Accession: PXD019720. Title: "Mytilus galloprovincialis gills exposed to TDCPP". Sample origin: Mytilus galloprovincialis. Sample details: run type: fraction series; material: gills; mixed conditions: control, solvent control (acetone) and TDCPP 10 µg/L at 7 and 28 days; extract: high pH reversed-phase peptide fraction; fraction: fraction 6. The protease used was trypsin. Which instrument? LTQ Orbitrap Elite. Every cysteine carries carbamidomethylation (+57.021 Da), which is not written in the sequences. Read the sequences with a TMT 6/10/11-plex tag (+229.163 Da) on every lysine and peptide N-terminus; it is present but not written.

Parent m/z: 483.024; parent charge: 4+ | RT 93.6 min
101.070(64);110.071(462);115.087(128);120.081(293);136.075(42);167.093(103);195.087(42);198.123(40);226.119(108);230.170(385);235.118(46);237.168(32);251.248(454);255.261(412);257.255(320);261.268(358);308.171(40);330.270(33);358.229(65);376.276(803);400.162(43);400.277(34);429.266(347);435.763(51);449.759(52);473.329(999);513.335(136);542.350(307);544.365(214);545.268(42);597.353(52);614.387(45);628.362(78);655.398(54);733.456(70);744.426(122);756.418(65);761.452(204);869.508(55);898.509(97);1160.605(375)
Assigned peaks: y1 at 376.276, y2 at 473.329, y2++ at 237.168, y3 at 544.365, b3 at 614.387, b4 at 761.452, b5 at 898.509, b5++ at 449.759, b7 at 1160.605, y4-NH3 at 655.398, b3-NH3 at 597.353, b4-NH3 at 744.426, a4 at 733.456, int PQ-CO at 198.123, int PQ at 226.119, int HFD at 400.162, immonium Q at 101.070, immonium H at 110.071, immonium F at 120.081, whole tag at 230.170
Suggested sequence: REVFHFDPQAPK
Conf.: near certain
Calculated monoisotopic mass: 1928.0674 Da; Bonds covered: 7 of 11; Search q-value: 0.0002; Residues whose order the peaks leave open: R1-V3, F6-D7, P8-Q9
Another precursor seems to contribute: QALPHGLILQDHK [z=4] - b2 at 429.266, y2 at 513.335, b3 at 542.350, y3 at 628.362, y4 at 756.418, y5 at 869.508